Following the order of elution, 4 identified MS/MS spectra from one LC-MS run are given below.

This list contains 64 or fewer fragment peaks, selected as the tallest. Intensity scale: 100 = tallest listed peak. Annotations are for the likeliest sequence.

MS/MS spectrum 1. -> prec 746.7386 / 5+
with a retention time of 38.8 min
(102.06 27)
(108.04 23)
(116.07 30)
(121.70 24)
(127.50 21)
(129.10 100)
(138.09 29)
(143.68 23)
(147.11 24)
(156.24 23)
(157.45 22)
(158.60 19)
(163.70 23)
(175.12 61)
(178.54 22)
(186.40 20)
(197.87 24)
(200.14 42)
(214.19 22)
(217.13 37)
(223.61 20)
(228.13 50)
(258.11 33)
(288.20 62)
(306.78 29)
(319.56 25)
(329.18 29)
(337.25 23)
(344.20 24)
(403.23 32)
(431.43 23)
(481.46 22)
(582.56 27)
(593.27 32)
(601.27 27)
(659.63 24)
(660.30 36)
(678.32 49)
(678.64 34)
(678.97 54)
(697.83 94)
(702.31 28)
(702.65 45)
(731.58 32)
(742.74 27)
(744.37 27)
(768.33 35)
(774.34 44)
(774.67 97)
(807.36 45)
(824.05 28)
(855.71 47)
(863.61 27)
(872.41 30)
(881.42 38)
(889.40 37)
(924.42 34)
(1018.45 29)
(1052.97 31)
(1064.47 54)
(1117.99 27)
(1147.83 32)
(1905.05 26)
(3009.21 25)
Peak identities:
102.06 → imm E
175.12 → y1
200.14 → b2
258.11 → AEG internal
288.20 → y2
329.18 → b3
344.20 → PFV internal
403.23 → y3
659.63 → b18^3+
678.32 → y5
678.64 → b19^3+
678.97 → b19^3+ M+1
702.31 → b20^3+
702.65 → b20^3+ M+1
742.74 → p-18^5+
774.34 → b22^3+
774.67 → b22^3+ M+1
807.36 → y6
855.71 → b24^3+
872.41 → y7-64
924.42 → b17^2+
1052.97 → b20^2+
1064.47 → y8
Assignment: AKEPSDSPVYNHHENAAEGAESPFVQEEQM(ox)DIR selected as M+2 (0.90)
Modified residues: oxidation on M30
Elemental formula: C157H235N45O59S
Bonds covered: 14 of 32
From protein: DNA translocase SftA (sftA, C0SP86)

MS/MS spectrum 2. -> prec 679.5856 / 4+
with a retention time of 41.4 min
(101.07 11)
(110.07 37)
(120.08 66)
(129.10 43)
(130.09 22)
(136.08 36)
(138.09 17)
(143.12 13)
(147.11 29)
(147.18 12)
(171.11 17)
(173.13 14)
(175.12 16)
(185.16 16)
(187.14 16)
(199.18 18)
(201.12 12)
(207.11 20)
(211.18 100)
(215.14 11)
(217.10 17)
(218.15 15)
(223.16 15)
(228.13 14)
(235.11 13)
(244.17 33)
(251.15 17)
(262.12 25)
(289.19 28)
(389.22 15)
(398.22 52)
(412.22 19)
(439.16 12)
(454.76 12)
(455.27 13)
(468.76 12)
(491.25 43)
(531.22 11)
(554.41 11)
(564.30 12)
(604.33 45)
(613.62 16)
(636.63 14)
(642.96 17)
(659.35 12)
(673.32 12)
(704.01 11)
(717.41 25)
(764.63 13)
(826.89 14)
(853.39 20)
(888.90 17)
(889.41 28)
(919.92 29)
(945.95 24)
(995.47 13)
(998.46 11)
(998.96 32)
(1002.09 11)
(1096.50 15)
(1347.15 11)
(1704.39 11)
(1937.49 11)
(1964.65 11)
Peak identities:
110.07 → imm H
129.10 → y1-18
130.09 → y1-17
147.11 → y1
201.12 → y2-17
218.15 → y2
223.16 → a2
251.15 → b2
289.19 → y3
412.22 → b7^2+
468.76 → b8^2+
491.25 → y5
604.33 → y6
717.41 → y7
853.39 → y17^2+
888.90 → y18^2+
889.41 → y18^2+ M+1
998.46 → b19^2+
998.96 → b19^2+ M+1
Assignment: HLKDESIIASM(ox)GHTDADSALLSDAAK selected as M+3 (0.85) / HLKDESIISSMGHTDADSALLSDAAK selected as M+3 (0.05)
The fragments do not clearly separate these candidates.
Modified residues: oxidation on M11
Elemental formula: C113H186N32O43S
Bonds covered: 10 of 25
From protein: N-acetylglucosamine-6-phosphate deacetylase (nagA, O34450)

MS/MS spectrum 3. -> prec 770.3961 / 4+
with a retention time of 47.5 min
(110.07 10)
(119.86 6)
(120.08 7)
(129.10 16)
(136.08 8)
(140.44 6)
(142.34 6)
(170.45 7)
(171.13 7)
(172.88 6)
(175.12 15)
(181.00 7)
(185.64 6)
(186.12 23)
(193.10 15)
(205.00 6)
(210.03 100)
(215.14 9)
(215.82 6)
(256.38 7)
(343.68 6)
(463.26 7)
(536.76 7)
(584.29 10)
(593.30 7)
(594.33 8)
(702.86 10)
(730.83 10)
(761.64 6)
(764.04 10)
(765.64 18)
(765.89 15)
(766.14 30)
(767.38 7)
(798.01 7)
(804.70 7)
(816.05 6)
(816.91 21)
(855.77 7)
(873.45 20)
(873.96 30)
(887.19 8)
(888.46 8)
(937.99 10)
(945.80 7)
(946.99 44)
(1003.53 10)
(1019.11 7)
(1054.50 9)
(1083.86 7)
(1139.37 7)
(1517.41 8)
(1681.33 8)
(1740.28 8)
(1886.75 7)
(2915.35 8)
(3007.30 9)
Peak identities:
110.07 → imm H
120.08 → imm F
175.12 → y1
536.76 → b10^2+
584.29 → b11-18^2+
593.30 → b11^2+
594.33 → b6-18
702.86 → y12^2+
765.64 → p-18^4+
765.89 → p-17^4+
766.14 → p-17^4+ M+1
767.38 → y13^2+
816.91 → y14^2+
855.77 → y22^3+
873.45 → y15^2+
873.96 → y15^2+ M+1
937.99 → y16-18^2+
946.99 → y16^2+
1003.53 → y17^2+
1054.50 → b10-18
Assignment: ETGKPVAM(ox)QNIFIVEASHHIIDQDGRR selected as M+1 (0.90)
Modified residues: oxidation on M8
Elemental formula: C132H213N41O42S
Bonds covered: 8 of 26
From protein: Putative lipoprotein YerB (yerB, O34968)

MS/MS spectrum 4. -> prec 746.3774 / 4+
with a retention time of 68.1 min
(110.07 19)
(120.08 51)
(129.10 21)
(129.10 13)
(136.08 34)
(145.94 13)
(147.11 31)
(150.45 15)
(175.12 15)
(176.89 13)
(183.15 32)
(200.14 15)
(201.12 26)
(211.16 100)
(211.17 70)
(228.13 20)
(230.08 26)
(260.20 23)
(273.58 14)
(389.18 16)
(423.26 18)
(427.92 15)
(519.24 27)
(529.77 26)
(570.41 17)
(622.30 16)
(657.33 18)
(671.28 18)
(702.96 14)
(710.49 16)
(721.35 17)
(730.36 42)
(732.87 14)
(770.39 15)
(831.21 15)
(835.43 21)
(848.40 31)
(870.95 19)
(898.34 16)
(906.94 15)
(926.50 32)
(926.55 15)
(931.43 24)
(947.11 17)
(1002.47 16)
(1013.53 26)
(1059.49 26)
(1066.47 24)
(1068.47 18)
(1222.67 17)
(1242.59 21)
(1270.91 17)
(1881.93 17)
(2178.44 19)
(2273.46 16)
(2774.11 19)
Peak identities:
110.07 → imm H
120.08 → imm F
129.10 → y1-18
136.08 → imm Y
147.11 → y1
230.08 → GGD internal
260.20 → y2
423.26 → y3
529.77 → b9^2+
657.33 → y13^2+
721.35 → b14-18^2+
730.36 → b14^2+
835.43 → b16^2+
870.95 → b17^2+
926.50 → y8
1013.53 → y9
1242.59 → y12
Assignment: KHVDTVQYSLGSGSPLAGGDSN(deam)GALFYIK (0.85)
Modified residues: deamidation on N22
Elemental formula: C133H204N34O44
Mass error: +1.1 ppm
Bonds covered: 9 of 28
From protein: Swarming motility protein SwrC (swrC, O31501)

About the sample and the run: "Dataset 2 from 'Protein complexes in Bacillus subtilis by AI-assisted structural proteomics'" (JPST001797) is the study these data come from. Sample source (organism): Bacillus subtilis subsp. subtilis str. 168. Conditions of this sample: strain: 168; material: cell debris (insoluble fraction); treatment: in-cell crosslinking with DSSO; fraction: SCX 15-16. Digestion protease: trypsin. Analysis was carried out on Q Exactive HF.